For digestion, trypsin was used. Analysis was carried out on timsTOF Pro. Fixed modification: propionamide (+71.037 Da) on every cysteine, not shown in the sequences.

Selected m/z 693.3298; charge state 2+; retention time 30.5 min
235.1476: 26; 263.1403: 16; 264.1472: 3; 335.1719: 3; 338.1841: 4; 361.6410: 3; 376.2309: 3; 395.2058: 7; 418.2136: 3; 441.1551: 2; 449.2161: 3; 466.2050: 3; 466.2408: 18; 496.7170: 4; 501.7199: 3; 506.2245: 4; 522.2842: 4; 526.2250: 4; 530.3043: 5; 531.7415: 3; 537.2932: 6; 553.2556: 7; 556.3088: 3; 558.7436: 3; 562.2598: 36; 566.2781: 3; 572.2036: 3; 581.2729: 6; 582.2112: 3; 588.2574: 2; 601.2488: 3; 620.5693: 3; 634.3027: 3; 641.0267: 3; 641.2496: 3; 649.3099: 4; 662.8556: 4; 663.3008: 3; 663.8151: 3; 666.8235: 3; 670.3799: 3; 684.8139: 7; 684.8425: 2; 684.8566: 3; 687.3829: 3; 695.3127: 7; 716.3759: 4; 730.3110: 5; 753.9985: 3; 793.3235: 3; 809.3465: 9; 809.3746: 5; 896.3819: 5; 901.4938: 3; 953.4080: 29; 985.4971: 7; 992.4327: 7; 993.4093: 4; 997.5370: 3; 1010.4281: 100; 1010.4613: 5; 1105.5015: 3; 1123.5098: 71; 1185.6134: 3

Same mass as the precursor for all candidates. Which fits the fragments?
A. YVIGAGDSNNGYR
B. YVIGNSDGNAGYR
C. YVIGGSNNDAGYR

Select C (YVIGGSNNDAGYR).

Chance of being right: 99%
Annotated peaks:
235.15,a2
263.14,b2
338.18,y2
395.21,y3
449.22,y4-NH3
466.24,y4
496.72,y10-H2O++
553.26,y11-H2O++
562.26,y11++
581.27,y5
684.81,parent-NH3++
695.31,y6
809.35,y7
896.38,y8
953.41,y9
992.43,y10-H2O
993.41,y10-NH3
1010.43,y10
1105.50,y11-H2O
1123.51,y11